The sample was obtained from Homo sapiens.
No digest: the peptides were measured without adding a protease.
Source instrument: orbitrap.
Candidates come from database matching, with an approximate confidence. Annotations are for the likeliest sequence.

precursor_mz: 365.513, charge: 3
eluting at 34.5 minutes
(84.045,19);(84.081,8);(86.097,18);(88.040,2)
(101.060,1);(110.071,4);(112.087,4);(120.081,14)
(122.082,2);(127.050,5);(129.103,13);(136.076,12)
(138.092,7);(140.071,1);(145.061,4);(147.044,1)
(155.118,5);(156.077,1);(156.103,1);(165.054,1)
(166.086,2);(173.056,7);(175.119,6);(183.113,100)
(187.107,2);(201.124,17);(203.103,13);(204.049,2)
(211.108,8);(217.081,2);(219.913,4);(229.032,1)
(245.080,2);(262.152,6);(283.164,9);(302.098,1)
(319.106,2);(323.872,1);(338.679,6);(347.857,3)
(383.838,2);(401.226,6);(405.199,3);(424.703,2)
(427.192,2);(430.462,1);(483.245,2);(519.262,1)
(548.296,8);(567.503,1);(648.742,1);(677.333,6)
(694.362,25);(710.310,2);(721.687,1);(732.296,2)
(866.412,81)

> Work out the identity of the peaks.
{"175.119": "y1 +R", "262.152": "y2 +S", "283.164": "y4^2 +FR", "694.362": "y5 +E", "405.199": "y6^2 +D", "866.412": "y7 +G", "483.245": "y8^2 +V", "401.226": "y3-17", "548.296": "y4-17", "677.333": "y5-17", "338.679": "y5-18^2", "424.703": "y7-18^2", "211.108": "b2-18", "201.124": "a2", "145.061": "GD-28 internal", "173.056": "GD internal", "302.098": "GDE internal", "84.045": "imm(E-18)", "88.040": "imm(D)", "112.087": "imm(R-17)", "120.081": "imm(F)"}

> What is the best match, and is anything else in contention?
EVGDEFRSR
Chance of being right: 0.99

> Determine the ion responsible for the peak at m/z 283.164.
Identity of m/z 283.164: y4^2 - the last 4 residues (FRSR), charge 2+.

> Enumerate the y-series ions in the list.
y1, y2, y4, y5, y6, y7 and y8.

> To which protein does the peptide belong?
GDP-fucose protein O-fucosyltransferase 2 (POFUT2, Q9Y2G5), residues 248 to 256.